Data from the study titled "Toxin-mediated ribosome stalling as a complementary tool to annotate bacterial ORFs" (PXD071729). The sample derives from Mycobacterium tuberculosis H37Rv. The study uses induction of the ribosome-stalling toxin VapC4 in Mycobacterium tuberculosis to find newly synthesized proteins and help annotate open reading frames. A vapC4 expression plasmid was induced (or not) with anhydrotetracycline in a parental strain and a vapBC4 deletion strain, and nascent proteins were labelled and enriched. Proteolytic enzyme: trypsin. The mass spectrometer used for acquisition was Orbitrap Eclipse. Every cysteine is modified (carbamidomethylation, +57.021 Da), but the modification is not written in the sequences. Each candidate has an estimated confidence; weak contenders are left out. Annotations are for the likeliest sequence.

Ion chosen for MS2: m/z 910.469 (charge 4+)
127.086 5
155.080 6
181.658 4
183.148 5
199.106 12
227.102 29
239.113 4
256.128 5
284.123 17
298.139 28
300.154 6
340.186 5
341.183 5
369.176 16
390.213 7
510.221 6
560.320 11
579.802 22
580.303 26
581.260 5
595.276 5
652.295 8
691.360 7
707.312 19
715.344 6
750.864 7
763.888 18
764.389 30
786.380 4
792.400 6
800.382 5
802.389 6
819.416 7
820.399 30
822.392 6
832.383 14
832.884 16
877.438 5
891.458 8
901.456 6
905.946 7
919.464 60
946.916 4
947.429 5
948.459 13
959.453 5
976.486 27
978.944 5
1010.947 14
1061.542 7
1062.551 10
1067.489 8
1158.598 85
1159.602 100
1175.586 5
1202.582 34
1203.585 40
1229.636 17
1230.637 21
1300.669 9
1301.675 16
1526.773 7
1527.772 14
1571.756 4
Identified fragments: 820.40 is y21+++; 832.88 is y13++ iso1; 1010.95 is y17++; 1527.77 is y27++; 832.38 is y13++; 1067.49 is y18++; 300.15 is b3; 800.38 is y13-CH4SO++; 978.94 is y17-CH4SO++; 946.92 is y15++
Assignment: LADVVSAIGKPELVIIGANDPEAM[Oxidation]FLHTEECRK
Conf.: 0.90
Formula: C159H260N42O51S2 | Calculated mass: 3637.8484 Da | Matched intensity: 12% | Organism: Mycobacterium tuberculosis | Measured neutral mass: 3637.847 Da | Order not fixed by the main ion series: L1-D3, V4-S6, A7-E12, L13-I15, G17-A18, N19-D20, P21-K33
Likely co-fragmented peptide: THGAGPADLVGPEPEAAPLEQMGLGWK (3+, m/z 910.12): 239.11 is b2; 390.21 is y3; 560.32 is y5; 691.36 is y6; 707.31 is b8; 819.42 is y7; 919.46 is b10; 948.46 is y8; 976.49 is b11; 1061.54 is y9; 1158.60 is y10; 1202.58 is b13; 1229.64 is y11; 1300.67 is y12; 1526.77 is y14